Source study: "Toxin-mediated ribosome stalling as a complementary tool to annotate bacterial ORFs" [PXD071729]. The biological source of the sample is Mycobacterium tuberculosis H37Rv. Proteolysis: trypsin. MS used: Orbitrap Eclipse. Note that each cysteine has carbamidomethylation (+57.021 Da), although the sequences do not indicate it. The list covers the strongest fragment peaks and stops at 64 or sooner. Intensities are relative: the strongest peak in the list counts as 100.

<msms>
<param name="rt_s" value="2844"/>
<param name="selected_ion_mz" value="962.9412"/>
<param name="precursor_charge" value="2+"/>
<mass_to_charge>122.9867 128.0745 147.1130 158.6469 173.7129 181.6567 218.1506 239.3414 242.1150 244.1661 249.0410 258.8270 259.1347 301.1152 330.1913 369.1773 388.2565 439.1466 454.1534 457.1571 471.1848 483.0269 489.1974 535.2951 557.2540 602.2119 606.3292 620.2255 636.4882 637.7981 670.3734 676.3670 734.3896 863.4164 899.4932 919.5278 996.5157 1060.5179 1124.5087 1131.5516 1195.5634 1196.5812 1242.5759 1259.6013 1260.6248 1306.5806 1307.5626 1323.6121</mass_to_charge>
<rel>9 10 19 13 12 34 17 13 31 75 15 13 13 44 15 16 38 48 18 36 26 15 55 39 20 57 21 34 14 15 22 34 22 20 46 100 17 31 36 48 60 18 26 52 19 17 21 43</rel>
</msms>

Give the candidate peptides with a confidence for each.
STANDIQANM[Oxidation]EQAM[Oxidation]GIAK, very strong, 99%

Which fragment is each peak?
1195.5634 (y11), 489.1974 (b5), 1259.6013 (y12-CH4SO), 1131.5516 (y11-CH4SO), 301.1152 (internal-AND), 1323.6121 (y12), 535.2951 (y5), 388.2565 (y4), 1124.5087 (y10), 1060.5179 (y10-CH4SO), 242.1150 (b3-H2O), 471.1848 (b5-H2O), 734.3896 (y7), 606.3292 (y6), 147.1130 (y1), 1306.5806 (y12-NH3), 218.1506 (y2)